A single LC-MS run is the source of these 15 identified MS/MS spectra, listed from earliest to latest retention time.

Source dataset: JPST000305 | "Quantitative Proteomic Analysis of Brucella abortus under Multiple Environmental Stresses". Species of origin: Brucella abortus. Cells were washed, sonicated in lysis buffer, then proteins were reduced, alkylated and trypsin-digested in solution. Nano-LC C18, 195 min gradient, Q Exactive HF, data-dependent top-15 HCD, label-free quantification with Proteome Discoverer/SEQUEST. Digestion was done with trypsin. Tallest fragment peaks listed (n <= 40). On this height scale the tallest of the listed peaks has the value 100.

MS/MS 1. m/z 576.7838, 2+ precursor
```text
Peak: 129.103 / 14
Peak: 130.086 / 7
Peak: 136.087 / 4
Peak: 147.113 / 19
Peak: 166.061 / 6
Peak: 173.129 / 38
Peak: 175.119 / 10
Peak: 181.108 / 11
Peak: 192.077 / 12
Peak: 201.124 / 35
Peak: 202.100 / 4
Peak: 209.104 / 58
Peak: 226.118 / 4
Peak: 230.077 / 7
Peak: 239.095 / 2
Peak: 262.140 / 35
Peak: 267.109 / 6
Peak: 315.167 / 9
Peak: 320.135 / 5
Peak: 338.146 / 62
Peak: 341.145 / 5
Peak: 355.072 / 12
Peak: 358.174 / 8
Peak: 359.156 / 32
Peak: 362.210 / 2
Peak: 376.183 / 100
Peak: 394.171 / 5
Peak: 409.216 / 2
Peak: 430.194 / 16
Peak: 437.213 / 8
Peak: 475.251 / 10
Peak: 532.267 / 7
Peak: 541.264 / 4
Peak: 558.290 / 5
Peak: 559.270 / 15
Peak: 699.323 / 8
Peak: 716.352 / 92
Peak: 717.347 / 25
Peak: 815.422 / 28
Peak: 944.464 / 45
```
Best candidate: AHEVPVANC[+57.0215]R
Confidence: 0.99
Could also be: none
Molecular formula: C47H77N17O15S
Calculated mass: 1151.5506 Da
From protein: Probable phosphoketolase (BAB2_0836, Q2YK44)
Taxon: Brucella abortus
Ion assignments: {"175.119": "y1", "181.108": "a2", "209.104": "b2", "267.109": "int. HE", "320.135": "b3-H2O", "338.146": "b3", "437.213": "b4", "541.264": "y9^2", "699.323": "y6-NH3", "716.352": "y6", "815.422": "y7", "944.464": "y8"}

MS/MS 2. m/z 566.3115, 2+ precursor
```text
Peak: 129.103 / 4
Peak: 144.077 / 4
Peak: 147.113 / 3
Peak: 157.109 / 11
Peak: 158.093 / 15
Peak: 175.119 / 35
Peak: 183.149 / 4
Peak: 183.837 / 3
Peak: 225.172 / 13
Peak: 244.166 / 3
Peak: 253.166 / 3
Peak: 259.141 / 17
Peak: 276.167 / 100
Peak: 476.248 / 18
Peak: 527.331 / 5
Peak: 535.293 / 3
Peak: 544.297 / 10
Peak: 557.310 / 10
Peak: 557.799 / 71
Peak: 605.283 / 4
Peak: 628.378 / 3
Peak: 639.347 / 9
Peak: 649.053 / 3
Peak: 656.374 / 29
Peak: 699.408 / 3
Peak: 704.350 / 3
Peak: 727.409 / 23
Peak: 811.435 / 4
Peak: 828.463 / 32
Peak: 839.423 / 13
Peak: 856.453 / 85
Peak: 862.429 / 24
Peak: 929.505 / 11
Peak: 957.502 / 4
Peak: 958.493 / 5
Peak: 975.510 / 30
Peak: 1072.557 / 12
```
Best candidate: RLSAVEAETR
Confidence: 0.99
Could also be: none
Molecular formula: C46H82N16O17
Calculated mass: 1130.6044 Da
From protein: Transketolase (tkt, Q57BF3)
Taxon: Brucella abortus
Ion assignments: {"157.109": "y1-H2O", "158.093": "y1-NH3", "175.119": "y1", "253.166": "b2-NH3", "259.141": "y2-NH3", "276.167": "y2", "476.248": "y4", "527.331": "b5", "557.310": "p-H2O^2", "557.799": "p-NH3^2", "628.378": "a6", "639.347": "b6-NH3", "656.374": "b6", "727.409": "b7", "828.463": "a8", "839.423": "b8-NH3", "856.453": "b8", "862.429": "y8", "929.505": "a9", "957.502": "b9", "958.493": "y9-NH3", "975.510": "y9"}

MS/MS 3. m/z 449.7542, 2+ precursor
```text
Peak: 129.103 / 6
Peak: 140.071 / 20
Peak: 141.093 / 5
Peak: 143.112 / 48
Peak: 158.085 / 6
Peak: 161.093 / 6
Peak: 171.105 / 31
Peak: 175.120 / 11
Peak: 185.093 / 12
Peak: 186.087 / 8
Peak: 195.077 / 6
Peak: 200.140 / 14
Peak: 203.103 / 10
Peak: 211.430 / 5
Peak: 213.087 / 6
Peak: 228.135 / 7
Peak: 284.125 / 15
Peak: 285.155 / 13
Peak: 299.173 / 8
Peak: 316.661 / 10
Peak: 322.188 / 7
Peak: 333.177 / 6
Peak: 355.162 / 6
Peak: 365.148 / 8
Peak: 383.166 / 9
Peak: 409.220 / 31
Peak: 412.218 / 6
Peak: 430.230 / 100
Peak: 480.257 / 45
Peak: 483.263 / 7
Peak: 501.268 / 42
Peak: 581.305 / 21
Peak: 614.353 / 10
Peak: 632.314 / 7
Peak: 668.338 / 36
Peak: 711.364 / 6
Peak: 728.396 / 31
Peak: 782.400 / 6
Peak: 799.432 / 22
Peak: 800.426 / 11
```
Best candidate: VANIAPGEK
Confidence: 0.99
Could also be: none
Molecular formula: C39H67N11O13
Calculated mass: 897.4920 Da
From protein: Probable periplasmic serine endoprotease DegP-like (htrA, P0C114)
Taxon: Brucella abortus
Ion assignments: {"129.103": "y1-H2O", "284.125": "int. PGE", "285.155": "b3", "299.173": "int. ANI", "333.177": "y3", "355.162": "int. APGE", "412.218": "y4-H2O", "430.230": "y4", "501.268": "y5", "614.353": "y6", "711.364": "y7-NH3", "728.396": "y7", "782.400": "y8-NH3", "799.432": "y8"}
Probable second peptide in the scan: ETSTASFR, charge 2, m/z 449.72; its peaks: y1 175.120, y2 322.188, y3 409.220, y4 480.257, y5 581.305, y6 668.338

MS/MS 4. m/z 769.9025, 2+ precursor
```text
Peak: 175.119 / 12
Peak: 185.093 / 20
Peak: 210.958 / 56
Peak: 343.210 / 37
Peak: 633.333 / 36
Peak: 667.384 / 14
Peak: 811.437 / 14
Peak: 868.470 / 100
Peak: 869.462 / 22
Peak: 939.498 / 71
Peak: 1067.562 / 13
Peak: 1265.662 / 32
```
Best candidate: TTAPTQAGGSPVQPAR
Confidence: 0.99
Could also be: none
Molecular formula: C64H107N21O23
Calculated mass: 1537.7849 Da
From protein: DNA 3'-5' helicase (BruAb1_1408, Q57C96)
Taxon: Brucella abortus
Ion assignments: {"175.119": "y1", "185.093": "b2-H2O", "343.210": "y3", "633.333": "y13^2", "667.384": "y6", "811.437": "y8", "868.470": "y9", "939.498": "y10", "1067.562": "y11", "1265.662": "y13"}

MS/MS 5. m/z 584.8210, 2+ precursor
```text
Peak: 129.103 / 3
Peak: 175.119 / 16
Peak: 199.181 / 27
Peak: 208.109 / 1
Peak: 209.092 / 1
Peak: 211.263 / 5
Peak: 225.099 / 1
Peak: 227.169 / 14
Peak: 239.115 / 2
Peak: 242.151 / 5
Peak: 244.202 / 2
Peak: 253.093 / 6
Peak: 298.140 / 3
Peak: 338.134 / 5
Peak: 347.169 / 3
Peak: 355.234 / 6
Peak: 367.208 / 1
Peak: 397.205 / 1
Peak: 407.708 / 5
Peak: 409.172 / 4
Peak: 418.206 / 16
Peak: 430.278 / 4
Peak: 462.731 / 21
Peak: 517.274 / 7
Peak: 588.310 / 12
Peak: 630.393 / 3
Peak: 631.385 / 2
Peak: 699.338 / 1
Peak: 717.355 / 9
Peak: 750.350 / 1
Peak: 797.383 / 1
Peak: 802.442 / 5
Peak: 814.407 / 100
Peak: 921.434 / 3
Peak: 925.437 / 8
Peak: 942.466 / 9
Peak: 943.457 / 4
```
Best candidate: LLQPEAVAGDR
Confidence: 0.99
Could also be: none
Molecular formula: C50H85N15O17
Calculated mass: 1167.6248 Da
From protein: Kinesin (BruAb1_1029, Q57DA5)
Taxon: Brucella abortus
Ion assignments: {"175.119": "y1", "199.181": "a2", "242.151": "int. LQ", "298.140": "int. PEA", "347.169": "y3", "355.234": "b3", "407.708": "y8^2", "418.206": "y4", "462.731": "y9-H2O^2", "517.274": "y5", "588.310": "y6", "699.338": "y7-H2O", "717.355": "y7", "797.383": "y8-NH3", "814.407": "y8", "925.437": "y9-NH3", "942.466": "y9"}

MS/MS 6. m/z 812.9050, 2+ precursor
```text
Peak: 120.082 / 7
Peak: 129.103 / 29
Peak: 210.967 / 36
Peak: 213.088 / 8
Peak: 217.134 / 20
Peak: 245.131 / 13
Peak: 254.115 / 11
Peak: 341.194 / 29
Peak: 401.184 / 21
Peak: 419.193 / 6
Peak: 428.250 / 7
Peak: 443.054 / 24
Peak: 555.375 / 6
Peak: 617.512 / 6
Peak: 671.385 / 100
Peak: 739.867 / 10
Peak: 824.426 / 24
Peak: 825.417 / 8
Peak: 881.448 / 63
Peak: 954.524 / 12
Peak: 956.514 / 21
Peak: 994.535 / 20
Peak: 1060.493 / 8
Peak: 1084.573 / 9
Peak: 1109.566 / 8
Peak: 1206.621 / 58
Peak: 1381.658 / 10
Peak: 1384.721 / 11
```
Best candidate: FPSSPDIGPGLTDHGK
Confidence: 0.90
Could also be: none
Molecular formula: C72H109N19O24
Calculated mass: 1623.7893 Da
From protein: Renal dipeptidase family protein (BruAb2_0572, Q578E5)
Taxon: Brucella abortus
Ion assignments: {"120.082": "immonium F", "129.103": "y1-H2O", "213.088": "int. PD", "217.134": "a2", "245.131": "b2", "341.194": "y3", "401.184": "b4-H2O", "419.193": "b4", "824.426": "y8", "881.448": "y9", "994.535": "y10", "1109.566": "y11", "1206.621": "y12"}
Probable second peptide in the scan: LKGEIQGIDPGAGLTR, charge 2, m/z 812.96; its peaks: b4 428.250, y7 671.385, b9 954.524, y10 956.514, y11 1084.573

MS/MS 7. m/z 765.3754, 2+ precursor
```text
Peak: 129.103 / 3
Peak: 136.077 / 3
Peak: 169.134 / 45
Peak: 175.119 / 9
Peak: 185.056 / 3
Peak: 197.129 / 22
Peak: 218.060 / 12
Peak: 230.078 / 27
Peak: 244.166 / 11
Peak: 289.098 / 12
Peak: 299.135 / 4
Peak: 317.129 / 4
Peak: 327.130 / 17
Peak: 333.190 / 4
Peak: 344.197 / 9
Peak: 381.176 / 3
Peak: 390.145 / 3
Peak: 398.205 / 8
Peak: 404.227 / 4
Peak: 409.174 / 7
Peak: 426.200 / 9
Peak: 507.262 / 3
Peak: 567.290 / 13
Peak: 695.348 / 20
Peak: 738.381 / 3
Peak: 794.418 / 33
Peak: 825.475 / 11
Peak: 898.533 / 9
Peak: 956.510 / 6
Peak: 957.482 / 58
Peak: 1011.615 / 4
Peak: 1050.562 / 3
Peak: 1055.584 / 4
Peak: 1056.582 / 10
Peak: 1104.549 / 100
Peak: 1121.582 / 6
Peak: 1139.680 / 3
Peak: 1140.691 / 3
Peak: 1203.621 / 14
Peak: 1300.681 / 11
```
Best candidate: DNPVFYVQYASAR
Confidence: 0.99
Could also be: none
Molecular formula: C70H100N18O21
Calculated mass: 1528.7310 Da
From protein: Arginine--tRNA ligase (argS, Q57DN0)
Taxon: Brucella abortus
Ion assignments: {"136.077": "immonium Y", "169.134": "int. PV-CO", "175.119": "y1", "197.129": "int. PV", "230.078": "b2", "299.135": "a3", "327.130": "b3", "333.190": "y3", "344.197": "int. PVF", "398.205": "a4", "404.227": "y4", "409.174": "b4-NH3", "426.200": "b4", "507.262": "int. PVFY", "567.290": "y5", "695.348": "y6", "794.418": "y7", "957.482": "y8", "1104.549": "y9", "1203.621": "y10", "1300.681": "y11"}

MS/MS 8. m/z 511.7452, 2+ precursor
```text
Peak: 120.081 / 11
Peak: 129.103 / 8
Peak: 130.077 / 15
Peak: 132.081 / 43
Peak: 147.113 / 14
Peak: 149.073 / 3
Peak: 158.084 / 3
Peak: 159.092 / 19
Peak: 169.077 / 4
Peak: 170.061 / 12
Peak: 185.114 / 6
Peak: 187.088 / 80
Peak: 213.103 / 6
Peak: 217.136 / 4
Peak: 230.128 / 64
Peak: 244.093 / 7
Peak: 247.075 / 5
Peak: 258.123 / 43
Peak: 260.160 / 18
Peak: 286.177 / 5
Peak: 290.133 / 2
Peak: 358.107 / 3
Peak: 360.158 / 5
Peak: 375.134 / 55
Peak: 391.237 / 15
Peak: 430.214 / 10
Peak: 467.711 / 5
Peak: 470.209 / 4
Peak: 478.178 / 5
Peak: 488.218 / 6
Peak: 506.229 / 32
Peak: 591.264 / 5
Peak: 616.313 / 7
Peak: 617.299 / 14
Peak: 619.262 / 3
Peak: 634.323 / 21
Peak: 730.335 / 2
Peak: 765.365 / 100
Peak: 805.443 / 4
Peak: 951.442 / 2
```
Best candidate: AWMQDMLK
Confidence: 0.99
Could also be: none
Molecular formula: C45H71N11O12S2
Calculated mass: 1021.4725 Da
From protein: NADH-ubiquinone oxidoreductase 39 kd subunit (BAB2_1002, Q2YJP7)
Taxon: Brucella abortus
Ion assignments: {"129.103": "y1-H2O", "147.113": "y1", "159.092": "immonium W", "230.128": "a2", "244.093": "int. QD", "247.075": "int. DM", "258.123": "b2", "360.158": "int. DML", "375.134": "int. MQD", "391.237": "y3", "467.711": "y7-NH3^2", "488.218": "int. QDML", "616.313": "y5-H2O", "617.299": "y5-NH3", "634.323": "y5", "765.365": "y6", "951.442": "y7"}

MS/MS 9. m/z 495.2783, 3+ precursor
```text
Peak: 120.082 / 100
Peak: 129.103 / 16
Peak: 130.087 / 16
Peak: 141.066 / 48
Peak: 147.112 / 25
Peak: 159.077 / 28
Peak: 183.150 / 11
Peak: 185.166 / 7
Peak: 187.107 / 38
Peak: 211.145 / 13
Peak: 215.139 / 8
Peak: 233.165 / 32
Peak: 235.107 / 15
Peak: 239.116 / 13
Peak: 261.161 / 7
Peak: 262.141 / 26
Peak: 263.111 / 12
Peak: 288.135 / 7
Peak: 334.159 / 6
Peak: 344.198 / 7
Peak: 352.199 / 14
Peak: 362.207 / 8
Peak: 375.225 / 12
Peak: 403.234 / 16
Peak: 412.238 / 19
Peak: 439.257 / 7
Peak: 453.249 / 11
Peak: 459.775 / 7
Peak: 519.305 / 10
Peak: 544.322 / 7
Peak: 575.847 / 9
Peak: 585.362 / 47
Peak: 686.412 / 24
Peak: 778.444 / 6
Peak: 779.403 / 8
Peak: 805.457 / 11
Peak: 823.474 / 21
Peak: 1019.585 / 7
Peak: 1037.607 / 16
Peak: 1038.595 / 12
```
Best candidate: ADFITLHTPLIDK
Confidence: 0.99
Could also be: none
Molecular formula: C69H110N16O20
Calculated mass: 1482.8082 Da
From protein: D-3-phosphoglycerate dehydrogenase (serA-1, Q57BJ5)
Taxon: Brucella abortus
Ion assignments: {"120.082": "immonium F", "129.103": "y1-H2O", "130.087": "y1-NH3", "147.112": "y1", "159.077": "a2", "183.150": "int. PL-CO", "211.145": "int. PL", "215.139": "int. IT", "233.165": "int. FI-CO", "239.116": "int. HT", "261.161": "int. FI", "262.141": "y2", "344.198": "int. FIT-H2O", "352.199": "int. TLH", "362.207": "int. FIT", "375.225": "y3", "403.234": "y7-H2O^2", "412.238": "y7^2", "439.257": "int. PLID", "453.249": "int. TLHT", "459.775": "y8-H2O^2", "519.305": "y9^2", "575.847": "y10^2", "585.362": "y5", "686.412": "y6", "805.457": "y7-H2O", "823.474": "y7", "1019.585": "y9-H2O", "1037.607": "y9"}

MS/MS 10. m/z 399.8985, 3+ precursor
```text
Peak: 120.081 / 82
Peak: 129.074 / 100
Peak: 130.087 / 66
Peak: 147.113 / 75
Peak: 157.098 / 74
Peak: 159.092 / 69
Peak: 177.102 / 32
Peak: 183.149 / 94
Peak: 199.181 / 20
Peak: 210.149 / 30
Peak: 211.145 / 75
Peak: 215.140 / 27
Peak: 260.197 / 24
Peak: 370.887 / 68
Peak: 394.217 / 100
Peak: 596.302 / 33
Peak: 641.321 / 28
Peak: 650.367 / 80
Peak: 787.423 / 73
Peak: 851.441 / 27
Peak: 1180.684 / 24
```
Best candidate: SPLIHGFWLK
Confidence: 0.90
Could also be: none
Molecular formula: C60H88N14O12
Calculated mass: 1196.6706 Da
From protein: Shikimate dehydrogenase (NADP(+)) (aroE, Q57AI9)
Taxon: Brucella abortus
Ion assignments: {"120.081": "immonium F", "130.087": "y1-NH3", "147.113": "y1", "157.098": "a2", "159.092": "immonium W", "183.149": "int. PL-CO", "211.145": "int. PL", "260.197": "y2", "370.887": "y9^3", "394.217": "y6^2", "650.367": "y5", "787.423": "y6"}

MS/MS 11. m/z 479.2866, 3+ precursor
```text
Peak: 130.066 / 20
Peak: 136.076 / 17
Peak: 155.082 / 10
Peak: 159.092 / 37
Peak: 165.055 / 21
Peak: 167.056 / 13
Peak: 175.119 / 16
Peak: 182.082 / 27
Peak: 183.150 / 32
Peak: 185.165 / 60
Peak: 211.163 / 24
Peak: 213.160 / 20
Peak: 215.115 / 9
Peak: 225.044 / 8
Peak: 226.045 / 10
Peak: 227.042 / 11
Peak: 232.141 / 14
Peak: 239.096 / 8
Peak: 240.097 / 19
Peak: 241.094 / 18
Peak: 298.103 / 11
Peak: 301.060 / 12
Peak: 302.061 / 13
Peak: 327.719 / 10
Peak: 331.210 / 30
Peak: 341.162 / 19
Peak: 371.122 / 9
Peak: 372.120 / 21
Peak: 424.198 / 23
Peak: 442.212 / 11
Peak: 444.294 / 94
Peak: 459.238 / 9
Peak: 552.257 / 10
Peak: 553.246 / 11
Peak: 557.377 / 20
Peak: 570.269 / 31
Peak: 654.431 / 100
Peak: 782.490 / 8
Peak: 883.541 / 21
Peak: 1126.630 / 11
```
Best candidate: LVPGWTQPIIVGR
Confidence: 0.99
Could also be: none
Molecular formula: C68H110N18O16
Calculated mass: 1434.8347 Da
From protein: Isocitrate dehydrogenase [NADP] (BruAb1_1204, Q57CU2)
Taxon: Brucella abortus
Ion assignments: {"155.082": "int. PG", "159.092": "immonium W", "175.119": "y1", "185.165": "a2", "213.160": "b2", "215.115": "y2-NH3", "232.141": "y2", "327.719": "y6^2", "331.210": "y3", "341.162": "int. PGW", "442.212": "int. PGWT", "444.294": "y4", "557.377": "y5", "570.269": "int. PGWTQ", "654.431": "y6", "782.490": "y7", "883.541": "y8", "1126.630": "y10"}

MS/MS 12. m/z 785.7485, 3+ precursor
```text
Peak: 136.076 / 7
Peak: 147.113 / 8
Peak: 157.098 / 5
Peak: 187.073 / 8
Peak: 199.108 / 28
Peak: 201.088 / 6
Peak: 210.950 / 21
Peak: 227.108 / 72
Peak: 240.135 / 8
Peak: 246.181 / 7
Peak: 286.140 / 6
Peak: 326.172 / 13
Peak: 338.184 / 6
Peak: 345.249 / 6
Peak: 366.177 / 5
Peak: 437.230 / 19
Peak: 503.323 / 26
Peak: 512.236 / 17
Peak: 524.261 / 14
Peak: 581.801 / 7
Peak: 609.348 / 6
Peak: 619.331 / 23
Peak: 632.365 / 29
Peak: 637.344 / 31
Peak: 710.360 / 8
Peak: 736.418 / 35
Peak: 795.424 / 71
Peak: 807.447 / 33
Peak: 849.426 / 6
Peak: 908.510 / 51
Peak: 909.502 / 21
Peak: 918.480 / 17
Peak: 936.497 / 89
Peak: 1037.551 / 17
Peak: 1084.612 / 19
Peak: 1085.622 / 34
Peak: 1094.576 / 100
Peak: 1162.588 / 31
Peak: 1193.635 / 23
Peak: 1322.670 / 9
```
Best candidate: WIHSIVAEPEVGEIYEGTVVK
Confidence: 0.99
Could also be: none
Molecular formula: C109H167N25O33
Calculated mass: 2354.2158 Da
From protein: Polyribonucleotide nucleotidyltransferase (pnp, Q57A96)
Taxon: Brucella abortus
Ion assignments: {"136.076": "immonium Y", "147.113": "y1", "157.098": "int. VG", "187.073": "int. GE", "201.088": "int. AE", "246.181": "y2", "286.140": "int. EVG", "326.172": "int. PEV", "338.184": "int. IHS", "345.249": "y3", "437.230": "b3", "503.323": "y5", "512.236": "int. PEVGE", "524.261": "b4", "581.801": "b10^2", "609.348": "a5", "619.331": "b5-H2O", "632.365": "y6", "637.344": "b5", "710.360": "y13^2", "736.418": "b6", "795.424": "y7", "807.447": "b7", "908.510": "y8", "918.480": "b8-H2O", "936.497": "b8", "1037.551": "y9", "1094.576": "y10", "1162.588": "b10", "1193.635": "y11", "1322.670": "y12"}

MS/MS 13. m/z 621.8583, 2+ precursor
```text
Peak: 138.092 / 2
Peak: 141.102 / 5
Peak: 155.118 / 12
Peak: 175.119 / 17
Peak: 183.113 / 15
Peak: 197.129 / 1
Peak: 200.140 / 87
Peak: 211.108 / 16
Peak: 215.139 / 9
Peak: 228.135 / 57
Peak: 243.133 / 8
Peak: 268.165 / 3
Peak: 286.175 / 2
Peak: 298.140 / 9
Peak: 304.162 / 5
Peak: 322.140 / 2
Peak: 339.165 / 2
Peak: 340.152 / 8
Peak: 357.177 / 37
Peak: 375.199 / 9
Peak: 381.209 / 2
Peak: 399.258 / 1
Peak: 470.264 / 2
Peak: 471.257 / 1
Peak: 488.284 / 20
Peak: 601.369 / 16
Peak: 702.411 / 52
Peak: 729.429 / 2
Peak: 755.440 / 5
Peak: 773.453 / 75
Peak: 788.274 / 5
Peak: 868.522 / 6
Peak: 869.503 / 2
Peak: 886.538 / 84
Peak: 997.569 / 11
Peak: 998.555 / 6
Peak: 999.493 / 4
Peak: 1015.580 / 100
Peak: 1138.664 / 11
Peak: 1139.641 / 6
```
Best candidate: NLELATIIAER
Confidence: 0.99
Could also be: none
Molecular formula: C54H95N15O18
Calculated mass: 1241.6980 Da
From protein: Hypoxanthine phosphoribosyltransferase (hpt, Q57AR9)
Taxon: Brucella abortus
Ion assignments: {"175.119": "y1", "197.129": "int. TI-H2O", "200.140": "a2", "211.108": "b2-NH3", "215.139": "int. TI", "228.135": "b2", "243.133": "int. LE", "268.165": "int. LAT-H2O", "286.175": "int. LAT", "304.162": "y2", "339.165": "b3-H2O", "340.152": "b3-NH3", "357.177": "b3", "375.199": "y3", "399.258": "int. LATI", "470.264": "b4", "471.257": "y4-NH3", "488.284": "y4", "601.369": "y5", "702.411": "y6", "773.453": "y7", "868.522": "b8", "869.503": "y8-NH3", "886.538": "y8", "997.569": "y9-H2O", "998.555": "y9-NH3", "1015.580": "y9"}

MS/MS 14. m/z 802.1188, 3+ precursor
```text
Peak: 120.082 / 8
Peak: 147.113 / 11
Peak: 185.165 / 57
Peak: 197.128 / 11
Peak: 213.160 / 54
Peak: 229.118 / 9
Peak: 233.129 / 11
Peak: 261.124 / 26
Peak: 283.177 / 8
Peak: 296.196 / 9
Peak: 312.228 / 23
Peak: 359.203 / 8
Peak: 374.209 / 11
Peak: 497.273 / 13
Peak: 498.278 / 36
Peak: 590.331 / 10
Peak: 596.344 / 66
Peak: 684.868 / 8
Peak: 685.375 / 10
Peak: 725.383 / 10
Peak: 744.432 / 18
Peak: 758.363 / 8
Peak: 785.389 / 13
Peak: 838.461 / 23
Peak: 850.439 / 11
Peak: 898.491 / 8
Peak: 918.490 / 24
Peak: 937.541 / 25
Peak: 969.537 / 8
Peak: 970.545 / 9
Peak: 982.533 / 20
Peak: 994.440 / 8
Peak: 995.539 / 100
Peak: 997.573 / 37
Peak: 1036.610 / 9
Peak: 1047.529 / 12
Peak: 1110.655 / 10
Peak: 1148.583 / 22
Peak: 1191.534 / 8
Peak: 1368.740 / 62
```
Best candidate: VIVEPGKDVVPYLPLHELMQK
Confidence: 0.99
Could also be: none
Molecular formula: C112H182N26O30S
Calculated mass: 2403.3236 Da
From protein: Protein HflK (hlfK, Q57CB1)
Taxon: Brucella abortus
Ion assignments: {"147.113": "y1", "185.165": "a2", "197.128": "int. VP", "213.160": "b2", "229.118": "int. VE", "233.129": "int. PY-CO", "261.124": "int. PY", "283.177": "int. PGK", "296.196": "int. VVP", "312.228": "b3", "374.209": "int. PYL", "497.273": "int. PGKDV", "498.278": "y8^2", "590.331": "int. PLHEL", "596.344": "int. PGKDVV", "684.868": "y11^2", "685.375": "y11^2 M+1", "785.389": "y6", "838.461": "b8", "898.491": "y7", "937.541": "b9", "982.533": "y17^2", "995.539": "y8", "1036.610": "b10", "1368.740": "y11"}

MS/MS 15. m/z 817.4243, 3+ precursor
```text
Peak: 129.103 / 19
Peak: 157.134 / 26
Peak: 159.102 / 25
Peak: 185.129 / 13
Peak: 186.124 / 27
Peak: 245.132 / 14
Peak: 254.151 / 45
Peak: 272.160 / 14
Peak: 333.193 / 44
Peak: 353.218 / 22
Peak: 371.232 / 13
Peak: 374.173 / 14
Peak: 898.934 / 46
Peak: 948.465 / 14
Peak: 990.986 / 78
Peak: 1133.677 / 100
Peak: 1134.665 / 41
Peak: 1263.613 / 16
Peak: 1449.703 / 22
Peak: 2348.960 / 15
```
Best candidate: LASVVPSPIHWSDLGSWDAVWK
Confidence: 0.90
Could also be: none
Molecular formula: C116H168N28O31
Calculated mass: 2449.2430 Da
From protein: mannose-1-phosphate guanylyltransferase (BruAb1_0561, Q57EJ2)
Taxon: Brucella abortus
Ion assignments: {"129.103": "y1-H2O", "157.134": "a2", "185.129": "b2", "254.151": "b3-H2O", "272.160": "b3", "333.193": "y2", "353.218": "b4-H2O", "371.232": "b4", "898.934": "y15^2", "948.465": "y8", "990.986": "y17^2", "1263.613": "y11", "1449.703": "y12"}